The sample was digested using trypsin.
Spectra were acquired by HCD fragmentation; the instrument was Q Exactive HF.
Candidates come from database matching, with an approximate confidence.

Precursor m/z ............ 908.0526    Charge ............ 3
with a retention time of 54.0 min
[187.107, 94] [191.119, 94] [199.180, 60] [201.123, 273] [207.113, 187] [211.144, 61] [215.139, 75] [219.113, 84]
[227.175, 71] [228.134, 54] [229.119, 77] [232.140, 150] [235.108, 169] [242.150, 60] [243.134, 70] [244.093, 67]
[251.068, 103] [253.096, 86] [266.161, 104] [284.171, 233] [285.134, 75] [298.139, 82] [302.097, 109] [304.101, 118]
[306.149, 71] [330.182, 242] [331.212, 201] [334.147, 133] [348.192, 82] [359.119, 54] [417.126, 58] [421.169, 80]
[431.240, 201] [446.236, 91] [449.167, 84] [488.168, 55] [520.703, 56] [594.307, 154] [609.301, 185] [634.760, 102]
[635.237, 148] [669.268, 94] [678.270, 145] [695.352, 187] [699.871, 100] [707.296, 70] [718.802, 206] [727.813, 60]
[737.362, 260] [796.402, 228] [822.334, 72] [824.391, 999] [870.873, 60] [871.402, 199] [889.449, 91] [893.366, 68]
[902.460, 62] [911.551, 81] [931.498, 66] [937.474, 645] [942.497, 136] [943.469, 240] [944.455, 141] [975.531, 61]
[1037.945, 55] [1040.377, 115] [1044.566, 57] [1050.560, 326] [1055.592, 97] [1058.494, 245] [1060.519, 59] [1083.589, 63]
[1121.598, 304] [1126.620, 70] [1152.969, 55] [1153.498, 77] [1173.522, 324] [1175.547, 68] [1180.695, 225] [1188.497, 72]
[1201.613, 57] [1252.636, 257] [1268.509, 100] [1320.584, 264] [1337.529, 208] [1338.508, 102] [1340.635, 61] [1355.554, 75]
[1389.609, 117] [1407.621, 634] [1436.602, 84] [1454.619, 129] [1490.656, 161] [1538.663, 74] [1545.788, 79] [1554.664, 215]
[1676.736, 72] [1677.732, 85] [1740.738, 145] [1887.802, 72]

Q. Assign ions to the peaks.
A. 284.171 = y2 +HK | 431.240 = y3 +F | 594.307 = y4 +Y | 695.352 = y5 +T | 796.402 = y6 +T | 943.469 = y7 +F | 1058.494 = y8 +D | 1173.522 = y9 +D | 1320.584 = y10 +F | 1407.621 = y11 +S | 1554.664 = y12 +M(ox) | 1740.738 = y13 +W | 870.873 = y13^2+ | 1887.802 = y14 +F | 201.123 = b2 +LS | 348.192 = b3 +F | 266.161 = y2-18 | 1389.609 = y11-18 | 1490.656 = y12-64 | 1676.736 = y13-64 | 330.182 = b3-18 | 302.097 = internal-ADD | 359.119 = internal-ADDG | 417.126 = internal-DDGE | 421.169 = internal-SFAD | 449.167 = internal-FADD | 1677.732 = y13-64 iso1

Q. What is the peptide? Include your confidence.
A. LSFADDGEFWM(ox)SFDDFTTYFHK
Assignment confidence: probable